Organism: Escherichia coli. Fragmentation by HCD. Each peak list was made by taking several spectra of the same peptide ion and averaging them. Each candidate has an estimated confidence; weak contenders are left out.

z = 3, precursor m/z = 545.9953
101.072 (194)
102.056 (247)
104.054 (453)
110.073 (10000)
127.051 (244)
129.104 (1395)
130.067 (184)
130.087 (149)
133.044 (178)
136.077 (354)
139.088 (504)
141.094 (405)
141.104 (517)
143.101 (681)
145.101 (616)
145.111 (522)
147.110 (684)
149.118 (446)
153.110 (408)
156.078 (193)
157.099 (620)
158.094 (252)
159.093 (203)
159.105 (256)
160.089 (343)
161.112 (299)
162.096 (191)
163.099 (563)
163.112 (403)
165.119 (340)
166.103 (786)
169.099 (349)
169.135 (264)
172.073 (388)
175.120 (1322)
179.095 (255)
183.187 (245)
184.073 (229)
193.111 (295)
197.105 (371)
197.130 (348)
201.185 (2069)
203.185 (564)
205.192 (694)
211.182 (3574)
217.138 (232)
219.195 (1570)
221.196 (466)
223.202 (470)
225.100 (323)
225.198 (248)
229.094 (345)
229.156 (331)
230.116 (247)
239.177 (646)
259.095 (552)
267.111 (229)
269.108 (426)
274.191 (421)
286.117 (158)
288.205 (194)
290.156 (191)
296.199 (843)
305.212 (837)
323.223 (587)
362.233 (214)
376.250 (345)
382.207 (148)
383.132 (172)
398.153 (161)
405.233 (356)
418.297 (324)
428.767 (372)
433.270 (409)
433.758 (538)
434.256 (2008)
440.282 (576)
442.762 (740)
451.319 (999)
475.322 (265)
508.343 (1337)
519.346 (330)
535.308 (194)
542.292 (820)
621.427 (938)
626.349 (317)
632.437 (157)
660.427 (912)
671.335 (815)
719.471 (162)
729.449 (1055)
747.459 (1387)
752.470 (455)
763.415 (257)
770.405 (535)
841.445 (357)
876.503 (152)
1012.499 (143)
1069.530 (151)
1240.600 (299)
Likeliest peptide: (itraq8)-ELLSHMIGK(itraq8)
ID confidence: 99%
Chemical formula: C59[13C]14H126N18[15N]2O19S; Theoretical neutral mass: 1634.9639 Da; Explained intensity: 37%; Source protein: ATP-dependent RNA helicase RhlE (rhlE, P25888); Stretches of unproven order: none
Peaks accounted for:
- 102.056: immonium E
- 104.054: immonium M
- 110.073: immonium H
- 305.212: tag ion
- 433.758: b5-H2O 2+
- 434.256: b1
- 442.762: b5 2+
- 451.319: y1
- 508.343: y2
- 519.346: a2
- 621.427: y3
- 632.437: a3
- 660.427: b3
- 719.471: a4
- 729.449: b4-H2O
- 747.459: b4
- 752.470: y4